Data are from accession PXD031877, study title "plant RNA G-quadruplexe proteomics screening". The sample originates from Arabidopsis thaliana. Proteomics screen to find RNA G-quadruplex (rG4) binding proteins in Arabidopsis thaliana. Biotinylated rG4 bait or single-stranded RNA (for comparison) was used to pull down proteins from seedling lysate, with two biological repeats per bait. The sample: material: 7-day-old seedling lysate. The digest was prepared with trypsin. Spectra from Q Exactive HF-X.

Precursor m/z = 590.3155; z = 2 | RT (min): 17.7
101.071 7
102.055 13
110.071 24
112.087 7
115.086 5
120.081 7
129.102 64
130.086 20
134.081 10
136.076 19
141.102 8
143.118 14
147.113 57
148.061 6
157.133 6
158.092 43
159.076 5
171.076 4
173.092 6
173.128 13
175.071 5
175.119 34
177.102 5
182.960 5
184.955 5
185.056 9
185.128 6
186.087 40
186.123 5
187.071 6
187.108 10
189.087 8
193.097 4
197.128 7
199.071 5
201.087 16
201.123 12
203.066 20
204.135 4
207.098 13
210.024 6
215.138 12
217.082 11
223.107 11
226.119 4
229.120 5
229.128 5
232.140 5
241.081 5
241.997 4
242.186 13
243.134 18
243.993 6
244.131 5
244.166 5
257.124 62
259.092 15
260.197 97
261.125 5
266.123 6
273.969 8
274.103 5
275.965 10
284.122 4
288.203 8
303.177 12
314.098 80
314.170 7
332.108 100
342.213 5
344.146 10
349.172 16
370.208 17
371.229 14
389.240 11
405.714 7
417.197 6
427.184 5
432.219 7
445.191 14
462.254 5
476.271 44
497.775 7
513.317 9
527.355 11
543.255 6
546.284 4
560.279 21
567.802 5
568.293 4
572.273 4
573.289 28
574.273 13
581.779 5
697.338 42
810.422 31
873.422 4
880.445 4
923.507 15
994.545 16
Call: (+57.02)-GAALLHQEGAR
Confidence: moderate
Fragment annotation: imm. Q at 101.07; imm. E at 102.06; imm. H at 110.07; imm. R-NH3 at 112.09; a_2 at 158.09; y_1 at 175.12; b_2 at 186.09; a_3 at 229.13; b_3 at 257.12; y_3 at 303.18; a_4 at 342.21; y_6²⁺ at 349.17; b_4 at 370.21; y_7²⁺ at 405.71; y_4 at 432.22; y_8²⁺ at 462.25; y_9²⁺ at 497.78; y_5-NH3 at 543.26; y_5 at 560.28; y_6 at 697.34; y_7 at 810.42; y_8 at 923.51; y_9 at 994.55